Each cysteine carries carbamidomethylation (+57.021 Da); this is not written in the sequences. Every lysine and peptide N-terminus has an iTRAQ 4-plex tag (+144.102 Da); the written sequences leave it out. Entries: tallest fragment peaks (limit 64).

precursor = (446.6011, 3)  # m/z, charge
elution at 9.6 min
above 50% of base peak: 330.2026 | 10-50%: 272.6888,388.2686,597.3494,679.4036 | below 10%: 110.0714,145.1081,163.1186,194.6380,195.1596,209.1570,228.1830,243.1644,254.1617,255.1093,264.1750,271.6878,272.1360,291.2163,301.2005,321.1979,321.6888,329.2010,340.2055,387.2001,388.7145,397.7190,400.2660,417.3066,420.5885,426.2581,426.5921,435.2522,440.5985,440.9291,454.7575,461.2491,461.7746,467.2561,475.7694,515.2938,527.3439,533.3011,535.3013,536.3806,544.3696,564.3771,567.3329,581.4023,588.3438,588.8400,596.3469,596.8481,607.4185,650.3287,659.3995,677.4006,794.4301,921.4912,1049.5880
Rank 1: KFDDRPK, 0.99
Molecular formula: C52[13C]9H100N15[15N]3O15; Monoisotopic mass: 1336.7829 Da; Error: -1.0 ppm; Share of listed intensity explained: 77%; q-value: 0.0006; From protein: FMR1-interacting protein NUFIP2 (NUFIP2, Q7Z417); Protein positions: 314-320; Residues whose order the peaks leave open: none
Annotated peaks:
- cleaved tag, 145.1081
- y2(2+), 194.6380
- b1(2+), 209.1570
- internal-RP, 254.1617
- y3-NH3(2+), 264.1750
- internal-DR, 272.1360
- y3(2+), 272.6888
- y1, 291.2163
- y4-H2O(2+), 321.1979
- y4-NH3(2+), 321.6888
- y4(2+), 330.2026
- b3(2+), 340.2055
- y2, 388.2686
- b4-H2O(2+), 388.7145
- b4(2+), 397.7190
- b1, 417.3066
- parent-H2O(3+), 440.5985
- parent-NH3(3+), 440.9291
- y6(2+), 461.2491
- b5-NH3(2+), 467.2561
- b5(2+), 475.7694
- b6-H2O(2+), 515.2938
- y3-NH3, 527.3439
- a2, 536.3806
- y3, 544.3696
- b2, 564.3771
- y4, 659.3995
- b3, 679.4036
- b4, 794.4301
- y6, 921.4912

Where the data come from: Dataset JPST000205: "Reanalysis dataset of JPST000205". The sample analysed here came from Homo sapiens. Recorded for this sample: strain: HCT116; material: cells; health: colorectal cancer; itraq mix: metastatic clone (116, 117) vs non-metastatic parent clone (114, 115). Proteolysis was carried out with trypsin. Acquisition instrument: LTQ Orbitrap Velos.